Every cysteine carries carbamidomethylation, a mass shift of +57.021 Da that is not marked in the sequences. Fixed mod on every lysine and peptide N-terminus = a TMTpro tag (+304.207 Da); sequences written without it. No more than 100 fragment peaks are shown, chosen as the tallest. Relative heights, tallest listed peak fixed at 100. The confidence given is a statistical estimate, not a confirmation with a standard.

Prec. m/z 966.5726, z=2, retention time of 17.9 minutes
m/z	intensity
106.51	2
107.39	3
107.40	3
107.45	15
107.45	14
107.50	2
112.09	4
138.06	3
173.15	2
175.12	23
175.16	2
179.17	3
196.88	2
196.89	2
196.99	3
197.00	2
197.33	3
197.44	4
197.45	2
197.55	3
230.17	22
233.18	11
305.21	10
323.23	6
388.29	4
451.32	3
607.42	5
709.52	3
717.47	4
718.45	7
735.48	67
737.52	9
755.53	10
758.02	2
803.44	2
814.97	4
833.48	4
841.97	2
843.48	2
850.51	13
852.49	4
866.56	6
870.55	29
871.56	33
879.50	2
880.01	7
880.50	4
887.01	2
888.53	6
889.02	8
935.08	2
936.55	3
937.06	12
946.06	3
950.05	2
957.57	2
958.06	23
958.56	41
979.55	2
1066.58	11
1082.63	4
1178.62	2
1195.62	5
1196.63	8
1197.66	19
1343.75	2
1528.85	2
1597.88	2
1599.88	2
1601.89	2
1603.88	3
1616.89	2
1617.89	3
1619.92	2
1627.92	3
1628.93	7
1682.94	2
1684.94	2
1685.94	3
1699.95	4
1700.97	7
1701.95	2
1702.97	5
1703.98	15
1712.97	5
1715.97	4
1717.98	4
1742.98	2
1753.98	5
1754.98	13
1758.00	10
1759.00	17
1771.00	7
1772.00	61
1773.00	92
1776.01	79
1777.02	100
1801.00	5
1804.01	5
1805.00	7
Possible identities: {"KESEDQKR": "confident, 99%"}
Elemental formula: C64[13C]21H145N17[15N]6O26
Monoisotopic mass: 1931.1258 Da
Precursor error: +2.5 ppm
Backbone bonds with an ion: 7 of 7
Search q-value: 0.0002
Taxon: Homo sapiens
Neutral mass: 1931.131 Da
Residues whose order the peaks leave open: none
Fragment ions:
112.09: imm. R-NH3
175.12: y1
305.21: tag ion
607.42: y2
709.52: a1
717.47: y3-H2O
718.45: y3-NH3
735.48: y3
737.52: b1
833.48: y4-NH3
850.51: y4
866.56: b2
957.57: prec-H2O++
958.06: prec-NH3++
958.56: prec-NH3++ isotope
979.55: y5
1066.58: y6
1082.63: b4
1195.62: y7
1197.66: b5

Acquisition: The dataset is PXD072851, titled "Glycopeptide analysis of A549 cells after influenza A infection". Experimental condition: organism: Homo sapiens; influenza A virus; strain: A549; material: cells; fraction: F14. Peptides were generated by digestion with trypsin. Precursors were fragmented using HCD.